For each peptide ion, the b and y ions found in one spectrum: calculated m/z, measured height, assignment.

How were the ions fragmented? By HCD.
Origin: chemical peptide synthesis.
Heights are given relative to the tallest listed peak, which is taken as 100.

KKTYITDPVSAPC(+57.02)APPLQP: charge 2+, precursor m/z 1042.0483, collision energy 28
116.071 3 y1
454.266 9 y4
551.319 100 y5
634.392 8 b5
766.893 13 b14²⁺
815.419 13 b15²⁺
850.467 33 b7
879.439 17 y8
920.487 29 b17²⁺
984.517 86 b18²⁺
1204.657 20 b11
1532.778 10 b14

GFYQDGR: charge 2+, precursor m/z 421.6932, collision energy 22
175.119 1 y1
205.097 25 b2
232.140 9 y2
238.117 1 y4²⁺
319.648 60 y5²⁺
347.167 21 y3
368.160 6 b3
393.182 6 y6²⁺
475.226 41 y4
496.219 1 b4
611.246 1 b5
638.289 100 y5

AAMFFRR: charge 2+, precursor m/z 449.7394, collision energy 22
143.081 25 b2
175.119 97 y1
274.122 27 b3
378.702 85 y5²⁺
414.221 80 y6²⁺
478.288 17 y3
625.357 22 y4
724.360 100 b6

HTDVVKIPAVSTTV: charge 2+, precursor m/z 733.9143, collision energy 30
110.071 75 immonium H
118.086 4 y1
219.134 66 y2
239.114 84 b2
320.182 13 y3
354.141 22 b3
407.214 12 y4
453.209 38 b4
481.277 9 b9²⁺
506.282 7 y5
507.813 8 y10²⁺
530.811 49 b10²⁺
552.278 65 b5
574.327 30 b11²⁺
624.851 33 b12²⁺
674.372 100 y7
675.375 61 b13²⁺
680.373 33 b6
787.456 12 y8
793.457 80 b7
890.509 5 b8
915.551 14 y9
961.547 16 b9
1014.619 17 y10
1060.615 36 b10
1113.688 9 y11
1147.647 13 b11
1228.715 28 y12
1248.695 5 b12
1329.762 24 y13

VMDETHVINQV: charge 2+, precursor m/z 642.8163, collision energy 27
118.086 14 y1
231.116 58 b2
246.145 28 y2
346.143 17 b3
360.188 27 y3
406.684 5 b7²⁺
520.247 18 b9²⁺
709.399 9 y6
713.292 60 b6
812.361 93 b7
925.445 100 b8
939.489 6 y8
1039.488 70 b9
1054.516 79 y9
1167.546 26 b10
1185.557 23 y10

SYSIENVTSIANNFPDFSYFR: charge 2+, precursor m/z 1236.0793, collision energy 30
175.119 13 y1
251.103 17 b2
322.187 15 y2
338.135 21 b3
451.219 3 b4
485.251 17 y3
572.283 23 y4
580.261 4 b5
694.304 4 b6
719.351 53 y5
793.373 25 b7
834.378 7 y6
894.420 3 b8
931.431 100 y7
1078.499 36 y8
1192.542 18 y9
1306.585 39 y10
1377.622 77 y11
1490.706 13 y12
1577.738 28 y13
1678.786 31 y14
1891.897 4 y16